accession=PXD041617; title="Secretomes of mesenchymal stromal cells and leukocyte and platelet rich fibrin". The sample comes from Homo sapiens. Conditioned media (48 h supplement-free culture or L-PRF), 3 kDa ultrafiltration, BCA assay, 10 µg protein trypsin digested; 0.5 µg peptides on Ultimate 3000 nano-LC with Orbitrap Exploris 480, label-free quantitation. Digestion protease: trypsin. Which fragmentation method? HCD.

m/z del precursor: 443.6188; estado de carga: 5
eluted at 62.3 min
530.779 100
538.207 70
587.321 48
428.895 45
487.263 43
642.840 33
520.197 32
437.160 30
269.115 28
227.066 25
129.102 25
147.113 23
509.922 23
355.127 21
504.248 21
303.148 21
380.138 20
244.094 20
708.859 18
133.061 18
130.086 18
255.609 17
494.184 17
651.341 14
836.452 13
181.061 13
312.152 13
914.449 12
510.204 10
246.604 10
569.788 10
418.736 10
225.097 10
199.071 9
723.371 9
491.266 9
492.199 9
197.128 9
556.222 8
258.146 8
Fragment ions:
m/z 129.102: y1-H2O
m/z 130.086: y1-NH3
m/z 147.113: y1
m/z 225.097: internal SH
m/z 244.094: internal DQ
m/z 258.146: y2-H2O
m/z 380.138: b3-H2O
m/z 418.736: y6++
m/z 437.160: b4-H2O
m/z 487.263: y7++
m/z 530.779: y8++
m/z 538.207: b5-H2O
m/z 556.222: b5
m/z 587.321: y9++
m/z 642.840: y10-NH3++
m/z 651.341: y10++
m/z 708.859: y11++
m/z 723.371: y5
m/z 836.452: y6
Best match: EMHGTLEDQLSHLRQYEK
Confidence: very strong, 99%
Modifications: none
Chemical formula: C94H148N28O32S
Backbone bonds with an ion: 9 of 17
Source protein: Alpha-actinin-1 (ACTN1, P12814)
Protein positions: 659-676
Precursor neutral mass: 2213.058 Da